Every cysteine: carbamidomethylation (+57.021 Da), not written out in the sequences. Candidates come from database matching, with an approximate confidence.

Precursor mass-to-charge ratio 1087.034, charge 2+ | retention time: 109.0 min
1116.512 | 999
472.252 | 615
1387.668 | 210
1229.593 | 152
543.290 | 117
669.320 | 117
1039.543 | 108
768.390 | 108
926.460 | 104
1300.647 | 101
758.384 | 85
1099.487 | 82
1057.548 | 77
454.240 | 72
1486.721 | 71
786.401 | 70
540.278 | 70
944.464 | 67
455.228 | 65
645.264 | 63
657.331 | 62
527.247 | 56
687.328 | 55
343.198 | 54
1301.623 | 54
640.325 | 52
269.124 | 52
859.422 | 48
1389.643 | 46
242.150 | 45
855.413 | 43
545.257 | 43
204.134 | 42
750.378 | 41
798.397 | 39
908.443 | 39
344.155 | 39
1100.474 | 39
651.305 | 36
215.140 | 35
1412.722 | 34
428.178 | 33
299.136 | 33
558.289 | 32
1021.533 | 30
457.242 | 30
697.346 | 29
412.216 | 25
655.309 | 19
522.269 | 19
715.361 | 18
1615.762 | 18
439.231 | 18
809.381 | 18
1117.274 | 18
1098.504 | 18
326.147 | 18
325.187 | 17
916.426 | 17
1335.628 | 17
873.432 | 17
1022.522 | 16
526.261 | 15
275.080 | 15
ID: GALTGGTEVSALPCTTNAPGNGK
P(correct): 99%
Mods: only the fixed ones
Chemical formula: C89H149N27O34S
Theoretical neutral mass: 2172.0481 Da
Explained intensity: 81%
Bonds covered: 15 of 22
Precursor neutral mass: 2172.053 Da
Order not fixed by the main ion series: G1-L3, P13-C14, P19-N21, G22-K23
Peak labels:
m/z 204.13: y2
m/z 215.14: int. LT
m/z 242.15: b3
m/z 269.12: int. PGN
m/z 325.19: b4-H2O
m/z 326.15: int. PGNG
m/z 343.20: b4
m/z 439.23: b6-H2O
m/z 455.23: y5-NH3
m/z 457.24: b6
m/z 472.25: y5
m/z 526.26: y6-NH3
m/z 540.28: b7-H2O
m/z 543.29: y6
m/z 558.29: b7
m/z 645.26: int. PCTTNA
m/z 657.33: y7
m/z 669.32: b8-H2O
m/z 687.33: b8
m/z 758.38: y8
m/z 768.39: b9-H2O
m/z 786.40: b9
m/z 855.41: b10-H2O
m/z 859.42: y9
m/z 873.43: b10
m/z 926.46: b11-H2O
m/z 944.46: b11
m/z 1039.54: b12-H2O
m/z 1057.55: b12
m/z 1098.50: y11-H2O
m/z 1099.49: y11-NH3
m/z 1116.51: y11
m/z 1229.59: y12
m/z 1300.65: y13
m/z 1387.67: y14
m/z 1486.72: y15
m/z 1615.76: y16

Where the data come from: Organism(s): Homo sapiens. Sample details: material: colorectal tissue, microdissected cells (FFPE); clinical group: adenoma. Digestion of the proteins employed trypsin. Note that fragmentation was by HCD.